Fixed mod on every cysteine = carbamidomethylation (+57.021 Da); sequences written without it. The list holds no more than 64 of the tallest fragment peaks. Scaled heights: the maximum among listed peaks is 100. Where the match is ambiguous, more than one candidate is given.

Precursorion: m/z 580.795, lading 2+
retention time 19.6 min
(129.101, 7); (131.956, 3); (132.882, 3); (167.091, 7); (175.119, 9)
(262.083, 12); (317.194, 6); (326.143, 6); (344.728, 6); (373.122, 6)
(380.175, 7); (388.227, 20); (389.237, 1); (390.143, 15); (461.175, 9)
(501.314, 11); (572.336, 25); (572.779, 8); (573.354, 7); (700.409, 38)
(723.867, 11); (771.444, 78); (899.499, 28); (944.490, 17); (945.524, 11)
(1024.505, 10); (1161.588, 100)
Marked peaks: y8 771.444, y7 700.409, y9 899.499, y4 388.227, b3 390.143, b2 262.083, y5 501.314, b4 461.175, y1 175.119, b3-NH3 373.122, y3 317.194, b3-CH4SO 326.143
Best match: M(ox)NQAQAIAAAR
Assignment confidence: 99%
Calculated mass: 1159.5768 Da | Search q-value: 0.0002 | From protein: LD07294p (Tap42, Q9VJZ5) | Neutral mass: 1159.575 Da | Stretches of unproven order: M1-N2, Q5-A6

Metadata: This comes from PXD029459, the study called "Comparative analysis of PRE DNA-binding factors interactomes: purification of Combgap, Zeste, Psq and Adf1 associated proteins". The specimen is from Drosophila melanogaster. Sample conditions: strain: S2 cells; material: nuclear extract; extract: immunoprecipitation eluate. The enzyme used for digestion was trypsin. Instrument = Orbitrap Fusion Lumos.